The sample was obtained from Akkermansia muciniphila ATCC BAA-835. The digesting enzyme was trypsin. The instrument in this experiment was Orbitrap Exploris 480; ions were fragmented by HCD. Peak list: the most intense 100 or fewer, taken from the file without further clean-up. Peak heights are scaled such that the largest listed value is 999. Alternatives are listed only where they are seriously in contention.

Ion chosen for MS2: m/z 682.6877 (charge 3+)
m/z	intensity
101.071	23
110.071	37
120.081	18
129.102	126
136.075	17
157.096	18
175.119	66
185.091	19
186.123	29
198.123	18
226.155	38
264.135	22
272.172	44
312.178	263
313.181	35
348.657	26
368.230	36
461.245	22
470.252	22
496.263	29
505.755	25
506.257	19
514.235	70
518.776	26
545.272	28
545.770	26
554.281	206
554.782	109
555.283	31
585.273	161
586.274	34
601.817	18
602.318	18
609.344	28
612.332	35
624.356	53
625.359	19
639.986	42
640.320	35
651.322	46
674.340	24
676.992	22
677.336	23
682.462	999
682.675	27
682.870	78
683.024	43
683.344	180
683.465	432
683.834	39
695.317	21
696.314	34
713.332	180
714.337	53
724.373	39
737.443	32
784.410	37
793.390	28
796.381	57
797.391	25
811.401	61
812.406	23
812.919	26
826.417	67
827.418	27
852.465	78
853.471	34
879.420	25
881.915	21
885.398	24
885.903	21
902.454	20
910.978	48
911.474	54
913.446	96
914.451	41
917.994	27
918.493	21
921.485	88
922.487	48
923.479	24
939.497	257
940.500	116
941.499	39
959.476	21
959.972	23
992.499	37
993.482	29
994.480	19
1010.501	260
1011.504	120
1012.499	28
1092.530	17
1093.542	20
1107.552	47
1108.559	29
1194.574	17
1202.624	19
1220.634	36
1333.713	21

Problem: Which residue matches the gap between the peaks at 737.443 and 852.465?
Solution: gap=115.022; residue=aspartate (D); residue mass=115.027

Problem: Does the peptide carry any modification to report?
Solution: No, none to report.

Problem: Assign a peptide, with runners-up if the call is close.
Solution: KPPMGILDSPPSLQASDHR
How sure: 0.99
Other candidates: nothing close

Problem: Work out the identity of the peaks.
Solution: 312.178 y2, 1010.501 y9, 939.497 b9, 554.281 y10^2, 713.332 y6, 585.273 y5, 1011.504 y9 13C, 940.500 b9 13C, 554.782 y10^2 13C, 913.446 y8, 921.485 b9-18, 852.465 b8, 514.235 y4, 826.417 y7, 175.119 y1, 714.337 y6 13C, 624.356 b6, 922.487 b9-18 13C, 1107.552 y10, 639.986 y18^3, 914.451 y8 13C, 941.499 b9 13C2, 226.155 b2, 110.071 imm. H, 992.499 y9-18, 1220.634 b12, 313.181 y2 13C, 640.320 y18^3 13C, 586.274 y5 13C, 853.471 b8 13C, 737.443 b7, 555.283 y10^2 13C2, 993.482 y9-17, 1108.559 y10 13C, 545.272 y10-18^2, 1012.499 y9 13C2, 609.344 int PPMGIL, 827.418 y7 13C, 348.657 y6-17^2, 545.770 y10-18^2 13C, 518.776 b10^2, 505.755 y9^2, 959.972 y18^2 13C, 101.071 imm. Q, 470.252 b9^2, 461.245 b9-18^2, 695.317 y6-18, 959.476 y18^2, 1333.713 b13, 994.480 y9-17 13C, 1202.624 b12-18, 506.257 y9^2 13C, 625.359 b6 13C, 185.091 int SP, 602.318 b12-18^2 13C, 157.096 int SP-28, 601.817 b12-18^2, 1194.574 y11